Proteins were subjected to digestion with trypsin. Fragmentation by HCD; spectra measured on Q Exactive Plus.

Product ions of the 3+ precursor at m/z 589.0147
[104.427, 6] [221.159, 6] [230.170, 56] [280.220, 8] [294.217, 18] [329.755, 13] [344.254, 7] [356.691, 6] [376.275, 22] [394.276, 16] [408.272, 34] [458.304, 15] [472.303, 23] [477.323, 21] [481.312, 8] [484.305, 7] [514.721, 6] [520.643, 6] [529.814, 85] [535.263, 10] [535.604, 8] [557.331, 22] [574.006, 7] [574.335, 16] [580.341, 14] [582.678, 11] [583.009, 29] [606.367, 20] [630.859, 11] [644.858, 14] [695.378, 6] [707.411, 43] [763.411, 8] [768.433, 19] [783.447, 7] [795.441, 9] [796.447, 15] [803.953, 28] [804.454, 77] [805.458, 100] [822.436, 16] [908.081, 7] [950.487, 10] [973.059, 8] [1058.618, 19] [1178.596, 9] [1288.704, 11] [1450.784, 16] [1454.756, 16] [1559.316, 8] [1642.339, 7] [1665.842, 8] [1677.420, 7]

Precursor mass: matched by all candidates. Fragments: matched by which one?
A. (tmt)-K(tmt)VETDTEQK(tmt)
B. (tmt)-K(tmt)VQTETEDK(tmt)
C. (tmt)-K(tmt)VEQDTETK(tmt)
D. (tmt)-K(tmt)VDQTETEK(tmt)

The answer is C. b and y ions matched in the spectrum: 6 for A, 5 for B, 16 for C and 7 for D.

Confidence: confident, 99%
Peak labels:
| m/z | ion |
|---|---|
| 230.170 | whole tag |
| 294.217 | b1++ |
| 376.275 | y1 |
| 408.272 | b3++ |
| 472.303 | b4++ |
| 477.323 | y2 |
| 529.814 | b5++ |
| 580.341 | b6++ |
| 583.009 | precursor-H2O+++ |
| 606.367 | y3 |
| 644.858 | b7++ |
| 695.378 | b8++ |
| 707.411 | y4 |
| 822.436 | y5 |
| 950.487 | y6 |
| 1058.618 | b5 |
| 1178.596 | y8 |
| 1288.704 | b7 |